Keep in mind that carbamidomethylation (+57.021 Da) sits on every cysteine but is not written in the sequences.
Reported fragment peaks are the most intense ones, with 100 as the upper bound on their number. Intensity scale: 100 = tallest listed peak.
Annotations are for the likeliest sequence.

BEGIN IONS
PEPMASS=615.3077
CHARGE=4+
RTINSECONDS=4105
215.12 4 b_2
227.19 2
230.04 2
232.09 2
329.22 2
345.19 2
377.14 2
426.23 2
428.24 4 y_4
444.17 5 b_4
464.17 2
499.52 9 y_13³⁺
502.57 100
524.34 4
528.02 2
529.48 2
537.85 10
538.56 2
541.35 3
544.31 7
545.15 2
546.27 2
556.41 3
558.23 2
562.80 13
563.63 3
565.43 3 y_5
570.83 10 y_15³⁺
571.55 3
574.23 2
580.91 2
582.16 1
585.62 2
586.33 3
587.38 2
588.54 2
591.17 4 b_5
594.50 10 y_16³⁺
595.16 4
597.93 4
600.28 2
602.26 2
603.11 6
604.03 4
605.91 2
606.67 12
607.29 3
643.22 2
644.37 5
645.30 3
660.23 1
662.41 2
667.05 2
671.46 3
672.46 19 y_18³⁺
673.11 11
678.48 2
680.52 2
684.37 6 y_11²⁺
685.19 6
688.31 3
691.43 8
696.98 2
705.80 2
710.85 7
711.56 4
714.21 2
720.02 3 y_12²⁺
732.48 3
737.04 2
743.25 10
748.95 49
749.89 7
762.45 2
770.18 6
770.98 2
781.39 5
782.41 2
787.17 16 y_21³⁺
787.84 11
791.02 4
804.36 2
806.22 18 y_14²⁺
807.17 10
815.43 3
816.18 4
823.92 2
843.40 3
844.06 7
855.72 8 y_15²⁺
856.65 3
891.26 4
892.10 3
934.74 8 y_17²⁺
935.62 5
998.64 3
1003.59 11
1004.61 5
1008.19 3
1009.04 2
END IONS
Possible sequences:
* VDNDFSAVDGAYFHEILHGVPR (prob. 99%)
Calculated monoisotopic mass: 2457.1713 Da
Precursor neutral mass: 2457.202 Da

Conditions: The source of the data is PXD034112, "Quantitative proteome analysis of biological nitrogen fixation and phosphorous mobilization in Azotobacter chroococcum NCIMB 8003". Cells washed in phosphate buffer, sonicated, proteins precipitated with 2D Clean-Up kit, resuspended in urea buffer; label-free LC-MS/MS on Orbitrap Fusion. Experimental condition: organism: Azotobacter chroococcum; strain: NCIMB 8003; material: cells. Cleaved with trypsin. Spectra were recorded on Orbitrap Fusion using CID fragmentation. Expect fragment mass errors of up to 0.5 m/z.